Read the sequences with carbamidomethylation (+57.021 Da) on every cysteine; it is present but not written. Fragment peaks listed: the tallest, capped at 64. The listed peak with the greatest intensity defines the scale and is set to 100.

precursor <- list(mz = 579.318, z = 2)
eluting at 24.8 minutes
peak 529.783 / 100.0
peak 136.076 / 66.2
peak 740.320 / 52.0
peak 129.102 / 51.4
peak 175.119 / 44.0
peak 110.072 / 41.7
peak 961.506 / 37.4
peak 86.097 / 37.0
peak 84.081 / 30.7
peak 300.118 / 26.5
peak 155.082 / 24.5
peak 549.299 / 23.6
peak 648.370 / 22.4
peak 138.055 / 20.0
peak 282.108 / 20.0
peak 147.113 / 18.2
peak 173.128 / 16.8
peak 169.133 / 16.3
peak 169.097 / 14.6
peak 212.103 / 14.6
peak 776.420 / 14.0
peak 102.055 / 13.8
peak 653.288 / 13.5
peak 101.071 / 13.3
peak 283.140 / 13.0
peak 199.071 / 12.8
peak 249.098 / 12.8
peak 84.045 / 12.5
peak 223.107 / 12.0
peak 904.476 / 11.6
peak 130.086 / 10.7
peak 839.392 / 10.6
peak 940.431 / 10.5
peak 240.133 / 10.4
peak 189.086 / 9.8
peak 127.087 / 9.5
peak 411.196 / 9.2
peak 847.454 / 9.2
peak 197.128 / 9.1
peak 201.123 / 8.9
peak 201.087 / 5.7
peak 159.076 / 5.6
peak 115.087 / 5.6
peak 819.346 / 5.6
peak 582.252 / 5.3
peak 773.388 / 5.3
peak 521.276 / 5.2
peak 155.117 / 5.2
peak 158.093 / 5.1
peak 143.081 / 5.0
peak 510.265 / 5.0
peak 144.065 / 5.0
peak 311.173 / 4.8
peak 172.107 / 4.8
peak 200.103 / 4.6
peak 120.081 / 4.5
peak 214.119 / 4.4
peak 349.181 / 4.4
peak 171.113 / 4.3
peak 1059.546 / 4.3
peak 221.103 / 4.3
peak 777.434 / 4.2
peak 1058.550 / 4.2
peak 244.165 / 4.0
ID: VPGGAQVTVSSR
Confidence: 0.99
Could also be: none
Mods: none | Calculated monoisotopic mass: 1156.6200 Da | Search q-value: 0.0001 | Stretches of unproven order: T8-V9
Peak annotations:
peak 529.783 / 100.0 (y11++)
peak 136.076 / 66.2 (n/a)
peak 740.320 / 52.0 (n/a)
peak 129.102 / 51.4 (n/a)
peak 175.119 / 44.0 (y1)
peak 110.072 / 41.7 (n/a)
peak 961.506 / 37.4 (y10)
peak 86.097 / 37.0 (n/a)
peak 84.081 / 30.7 (n/a)
peak 300.118 / 26.5 (n/a)
peak 155.082 / 24.5 (n/a)
peak 549.299 / 23.6 (y5)
peak 648.370 / 22.4 (y6)
peak 138.055 / 20.0 (n/a)
peak 282.108 / 20.0 (n/a)
peak 147.113 / 18.2 (n/a)
peak 173.128 / 16.8 (n/a)
peak 169.133 / 16.3 (a2)
peak 169.097 / 14.6 (n/a)
peak 212.103 / 14.6 (int PGG)
peak 776.420 / 14.0 (y7)
peak 102.055 / 13.8 (n/a)
peak 653.288 / 13.5 (n/a)
peak 101.071 / 13.3 (immonium Q)
peak 283.140 / 13.0 (int PGGA)
peak 199.071 / 12.8 (n/a)
peak 249.098 / 12.8 (n/a)
peak 84.045 / 12.5 (immonium Q-NH3)
peak 223.107 / 12.0 (n/a)
peak 904.476 / 11.6 (y9)
peak 130.086 / 10.7 (n/a)
peak 839.392 / 10.6 (n/a)
peak 940.431 / 10.5 (n/a)
peak 240.133 / 10.4 (n/a)
peak 189.086 / 9.8 (n/a)
peak 127.087 / 9.5 (n/a)
peak 411.196 / 9.2 (int PGGAQ)
peak 847.454 / 9.2 (y8)
peak 197.128 / 9.1 (b2)
peak 201.123 / 8.9 (n/a)
peak 201.087 / 5.7 (n/a)
peak 159.076 / 5.6 (n/a)
peak 115.087 / 5.6 (n/a)
peak 819.346 / 5.6 (n/a)
peak 582.252 / 5.3 (n/a)
peak 773.388 / 5.3 (n/a)
peak 521.276 / 5.2 (y11-NH3++)
peak 155.117 / 5.2 (n/a)
peak 158.093 / 5.1 (y1-NH3)
peak 143.081 / 5.0 (n/a)
peak 510.265 / 5.0 (b6)
peak 144.065 / 5.0 (n/a)
peak 311.173 / 4.8 (b4)
peak 172.107 / 4.8 (n/a)
peak 200.103 / 4.6 (n/a)
peak 120.081 / 4.5 (n/a)
peak 214.119 / 4.4 (n/a)
peak 349.181 / 4.4 (y3)
peak 171.113 / 4.3 (n/a)
peak 1059.546 / 4.3 (y11 iso1)
peak 221.103 / 4.3 (n/a)
peak 777.434 / 4.2 (n/a)
peak 1058.550 / 4.2 (y11)
peak 244.165 / 4.0 (n/a)

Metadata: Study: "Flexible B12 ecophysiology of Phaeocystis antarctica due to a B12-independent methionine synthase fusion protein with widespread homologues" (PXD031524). Derived from Phaeocystis antarctica. The sample was digested using trypsin. MS used: Q Exactive.